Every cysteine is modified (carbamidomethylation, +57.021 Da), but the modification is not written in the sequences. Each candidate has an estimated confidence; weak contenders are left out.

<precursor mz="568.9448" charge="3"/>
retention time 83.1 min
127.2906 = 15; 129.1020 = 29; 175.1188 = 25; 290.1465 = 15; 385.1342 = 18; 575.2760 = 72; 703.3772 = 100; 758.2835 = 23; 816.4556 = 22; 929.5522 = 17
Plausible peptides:
- QSDAMDQLIKGVEDR, probable
PTMs: none
Chemical formula: C69H117N21O27S
Calculated monoisotopic mass: 1703.8148 Da
Error: -1.3 ppm
Intensity explained: 87%
Cleavages seen: 6 of 14
Measured neutral mass: 1703.813 Da
Stretches of unproven order: Q1-Q7, G11-E13
Peak identities: y1 = 175.1188, y2 = 290.1465, b4-NH3 = 385.1342, y5 = 575.2760, y6 = 703.3772, b7-H2O = 758.2835, y7 = 816.4556, y8 = 929.5522

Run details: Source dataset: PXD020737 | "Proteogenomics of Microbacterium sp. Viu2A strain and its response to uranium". Material from Microbacterium sp. was analysed. The sample: strain: Viu2A. Protein cleavage by trypsin. Note that the instrument was Q Exactive HF.